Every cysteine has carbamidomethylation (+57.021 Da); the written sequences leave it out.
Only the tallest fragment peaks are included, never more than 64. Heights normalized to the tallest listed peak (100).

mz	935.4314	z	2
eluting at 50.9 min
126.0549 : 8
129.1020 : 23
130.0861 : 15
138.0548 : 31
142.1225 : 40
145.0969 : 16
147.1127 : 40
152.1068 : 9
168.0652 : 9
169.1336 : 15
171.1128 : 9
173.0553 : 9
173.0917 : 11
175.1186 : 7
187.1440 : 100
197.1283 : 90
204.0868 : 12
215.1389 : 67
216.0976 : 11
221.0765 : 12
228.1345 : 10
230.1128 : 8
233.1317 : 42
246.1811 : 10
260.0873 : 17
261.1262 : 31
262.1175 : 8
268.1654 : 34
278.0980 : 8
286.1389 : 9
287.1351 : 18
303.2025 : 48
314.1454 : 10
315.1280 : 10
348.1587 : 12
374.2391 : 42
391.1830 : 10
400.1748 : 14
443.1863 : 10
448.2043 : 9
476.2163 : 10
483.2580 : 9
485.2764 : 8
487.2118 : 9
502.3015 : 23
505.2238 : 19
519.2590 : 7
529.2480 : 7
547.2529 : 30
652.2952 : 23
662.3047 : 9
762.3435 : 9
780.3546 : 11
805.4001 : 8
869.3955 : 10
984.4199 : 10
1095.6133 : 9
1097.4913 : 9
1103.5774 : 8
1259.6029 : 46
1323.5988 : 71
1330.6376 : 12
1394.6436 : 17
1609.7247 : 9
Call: M(+15.99)ISQAPELDTAM(+15.99)NFNR
P(correct): 99%
Molecular formula: C77H124N22O28S2
Share of listed intensity explained: 35%
Backbone bonds with an ion: 7 of 15
Order not fixed by the main ion series: M1-I2, P6-L8, T10-N15
Peak labels: 175.1186 (y1+) | 197.1283 (b2-CH4SO+) | 233.1317 (a2+) | 261.1262 (b2+) | 287.1351 (int SQA) | 348.1587 (b3+) | 476.2163 (b4+) | 483.2580 (b5-CH4SO+) | 519.2590 (a5+) | 529.2480 (b5-H2O+) | 547.2529 (b5+) | 662.3047 (y11++) | 869.3955 (y7+) | 984.4199 (y8+) | 1259.6029 (y11-CH4SO+) | 1323.5988 (y11+) | 1330.6376 (y12-CH4SO+) | 1394.6436 (y12+) | 1609.7247 (y14+)

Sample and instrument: organism=Dicentrarchus labrax. The peptides come from proteins digested with trypsin. Instrument = Orbitrap Exploris 480.